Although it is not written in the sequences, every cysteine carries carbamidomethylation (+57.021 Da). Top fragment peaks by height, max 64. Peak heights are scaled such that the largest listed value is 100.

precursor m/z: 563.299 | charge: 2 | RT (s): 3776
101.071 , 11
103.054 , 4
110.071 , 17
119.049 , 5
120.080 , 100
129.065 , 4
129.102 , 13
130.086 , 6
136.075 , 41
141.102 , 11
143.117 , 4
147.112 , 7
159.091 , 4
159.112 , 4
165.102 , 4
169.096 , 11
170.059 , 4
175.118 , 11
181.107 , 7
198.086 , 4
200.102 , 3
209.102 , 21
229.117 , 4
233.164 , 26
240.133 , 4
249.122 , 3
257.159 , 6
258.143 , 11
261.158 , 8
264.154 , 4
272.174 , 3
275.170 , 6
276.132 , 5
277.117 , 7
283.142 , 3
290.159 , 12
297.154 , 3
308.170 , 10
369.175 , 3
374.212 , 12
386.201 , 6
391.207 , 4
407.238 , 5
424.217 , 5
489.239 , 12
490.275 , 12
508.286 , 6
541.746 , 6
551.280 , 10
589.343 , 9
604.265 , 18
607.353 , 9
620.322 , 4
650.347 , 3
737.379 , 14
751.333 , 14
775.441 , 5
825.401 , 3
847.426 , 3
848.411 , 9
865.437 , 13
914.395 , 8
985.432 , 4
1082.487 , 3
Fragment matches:
y1+	147.11
y2+	275.17
y4+	551.28
y5+	650.35
y6+	737.38
y7+	865.44
b2+	261.16
y1-H2O+	129.10
y1-NH3+	130.09
y2-H2O+	257.16
y2-NH3+	258.14
y3-H2O+	386.20
y7-H2O+	847.43
y7-NH3+	848.41
y7-H2O++	424.22
a2+	233.16
Imm-Q	101.07
Imm-F	120.08
Likeliest peptide: LFQSVFEQK (99%)
Formula: C53H80N12O15 | Calculated mass: 1124.5866 Da | Matched intensity: 42% | Organism: Brugia malayi | Neutral mass: 1124.583 Da | Order taken from the database: L1-F2, F6-E7

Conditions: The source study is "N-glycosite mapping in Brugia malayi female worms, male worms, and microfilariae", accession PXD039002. Species: Brugia malayi. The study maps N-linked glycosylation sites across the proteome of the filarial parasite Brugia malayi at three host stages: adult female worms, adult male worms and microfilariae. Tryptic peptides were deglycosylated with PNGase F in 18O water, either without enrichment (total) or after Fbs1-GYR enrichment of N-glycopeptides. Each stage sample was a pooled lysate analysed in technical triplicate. Sample details: material: microfilariae; time: microfilariae; treatment: PNGase F deglycosylation in 18O water; extract: total tryptic peptides (no enrichment). Enzyme: trypsin. For these measurements the instrument was Q Exactive and fragmentation was done by HCD.